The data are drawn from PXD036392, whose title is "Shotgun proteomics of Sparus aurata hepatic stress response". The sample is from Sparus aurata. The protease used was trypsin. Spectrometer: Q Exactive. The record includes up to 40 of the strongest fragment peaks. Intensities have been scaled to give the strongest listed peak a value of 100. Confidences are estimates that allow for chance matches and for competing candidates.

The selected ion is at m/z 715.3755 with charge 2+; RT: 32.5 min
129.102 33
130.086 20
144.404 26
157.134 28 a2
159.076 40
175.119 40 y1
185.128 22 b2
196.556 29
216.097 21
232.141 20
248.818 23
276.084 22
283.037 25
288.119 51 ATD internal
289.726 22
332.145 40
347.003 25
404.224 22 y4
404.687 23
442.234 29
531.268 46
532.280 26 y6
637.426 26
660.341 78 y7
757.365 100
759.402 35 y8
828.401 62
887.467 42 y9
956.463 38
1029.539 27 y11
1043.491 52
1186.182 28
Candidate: LATDAAQVQGATGAR, 99%
Mods: none; Calculated monoisotopic mass: 1428.7321 Da; Share of listed intensity explained: 33%; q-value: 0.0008; Precursor neutral mass: 1428.736 Da